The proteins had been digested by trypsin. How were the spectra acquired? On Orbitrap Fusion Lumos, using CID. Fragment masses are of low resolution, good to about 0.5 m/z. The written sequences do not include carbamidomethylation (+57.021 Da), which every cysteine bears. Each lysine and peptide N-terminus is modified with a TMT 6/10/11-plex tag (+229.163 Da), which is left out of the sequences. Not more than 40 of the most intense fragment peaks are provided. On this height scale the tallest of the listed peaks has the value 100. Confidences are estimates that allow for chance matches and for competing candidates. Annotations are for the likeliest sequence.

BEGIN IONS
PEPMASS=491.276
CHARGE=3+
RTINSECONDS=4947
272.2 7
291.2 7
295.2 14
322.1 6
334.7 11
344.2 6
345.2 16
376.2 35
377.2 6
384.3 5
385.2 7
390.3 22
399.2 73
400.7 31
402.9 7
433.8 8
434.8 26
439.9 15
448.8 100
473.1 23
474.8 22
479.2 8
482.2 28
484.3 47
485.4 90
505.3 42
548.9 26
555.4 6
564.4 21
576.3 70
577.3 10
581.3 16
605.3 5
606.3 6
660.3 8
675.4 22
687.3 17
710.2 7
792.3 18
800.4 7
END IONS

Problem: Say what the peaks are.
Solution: y1 +K 376.2, y2 +E 505.3, y3 +A 576.3, y4 +V 675.4, y5²⁺ +E 402.9, y8²⁺ +VHS 564.4, b1 +D 345.2, b3 +VH 581.3, b3²⁺ 291.2, b4²⁺ +S 334.7, b5²⁺ +E 399.2, b6²⁺ +V 448.8, b7²⁺ +A 484.3, b8²⁺ +E 548.9, y8-H2O²⁺ 555.4, b5-H2O²⁺ 390.3, b6-H2O²⁺ 439.9, p-H2O³⁺ 485.4, y1 iso1 377.2, y3 iso1 577.3

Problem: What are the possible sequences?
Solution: DVHSEVAEK
Assignment confidence: confident, 99%

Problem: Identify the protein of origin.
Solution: Estradiol 17-beta-dehydrogenase 2 (Hsd17b2, Q62730), residues 148 to 156.